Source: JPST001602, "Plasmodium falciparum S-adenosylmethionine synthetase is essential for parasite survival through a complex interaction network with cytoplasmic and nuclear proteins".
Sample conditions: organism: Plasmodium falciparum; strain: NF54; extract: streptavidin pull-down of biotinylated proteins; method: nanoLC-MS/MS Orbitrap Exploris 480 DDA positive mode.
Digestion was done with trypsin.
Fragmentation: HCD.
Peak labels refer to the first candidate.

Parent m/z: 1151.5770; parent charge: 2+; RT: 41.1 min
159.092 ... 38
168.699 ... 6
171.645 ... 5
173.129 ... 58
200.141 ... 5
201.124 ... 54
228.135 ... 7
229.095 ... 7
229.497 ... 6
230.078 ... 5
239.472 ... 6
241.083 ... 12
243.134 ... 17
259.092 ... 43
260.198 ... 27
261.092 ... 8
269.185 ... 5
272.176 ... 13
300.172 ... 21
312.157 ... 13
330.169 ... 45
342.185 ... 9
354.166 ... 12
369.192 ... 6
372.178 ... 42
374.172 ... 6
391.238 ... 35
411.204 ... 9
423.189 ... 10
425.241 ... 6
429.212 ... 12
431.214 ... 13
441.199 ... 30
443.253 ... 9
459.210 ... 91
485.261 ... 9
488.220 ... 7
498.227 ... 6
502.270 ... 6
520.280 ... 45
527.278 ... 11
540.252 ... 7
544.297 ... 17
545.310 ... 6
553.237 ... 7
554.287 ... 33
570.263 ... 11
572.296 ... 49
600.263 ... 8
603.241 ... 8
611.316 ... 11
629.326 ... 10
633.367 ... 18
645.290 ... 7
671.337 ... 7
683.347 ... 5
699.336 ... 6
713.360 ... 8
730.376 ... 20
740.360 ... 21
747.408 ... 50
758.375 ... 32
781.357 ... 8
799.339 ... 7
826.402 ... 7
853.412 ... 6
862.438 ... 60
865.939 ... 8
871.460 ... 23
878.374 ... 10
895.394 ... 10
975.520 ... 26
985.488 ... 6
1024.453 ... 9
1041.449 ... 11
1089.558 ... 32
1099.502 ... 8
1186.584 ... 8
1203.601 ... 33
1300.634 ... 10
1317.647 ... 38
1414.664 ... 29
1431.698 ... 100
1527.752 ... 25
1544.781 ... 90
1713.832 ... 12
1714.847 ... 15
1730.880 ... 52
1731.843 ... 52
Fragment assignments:
1431.698,y12
459.210,b4
1544.781,y13
862.438,y7
173.129,a2
201.124,b2
747.408,y6
572.296,b5
330.169,b3
520.280,y4
259.092,int. EE
372.178,int. LEE
159.092,immonium W
1317.647,y11
391.238,y3
554.287,b5-H2O
1203.601,y10
758.375,b6
1089.558,y9
441.199,b4-H2O
1414.664,y12-NH3
260.198,y2
975.520,y8
1527.752,y13-NH3
871.460,b7
300.172,int. LW
740.360,b6-H2O
730.376,y6-NH3
633.367,y5
243.134,int. LE
544.297,a5
1714.847,y14-NH3 13C
312.157,b3-H2O
272.176,int. LW-CO
431.214,a4
1713.832,y14-NH3
429.212,int. ELW
354.166,int. LEE-H2O
241.083,int. EE-H2O
1300.634,y11-NH3
411.204,int. ELW-H2O
485.261,int. LEEL
261.092,int. EM
865.939,y14++
1186.584,y10-NH3
229.095,int. NN
228.135,int. LN
488.220,int. NLEM
502.270,y4-H2O
374.172,int. LEM
200.141,int. LN-CO
230.078,int. DN
Assignment: SLEELWLNNNNIDNLEMIK (0.99)
Chemical formula: C100H160N26O34S
Calculated monoisotopic mass: 2301.1311 Da
Share of listed intensity explained: 79%
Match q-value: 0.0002
Measured neutral mass: 2301.139 Da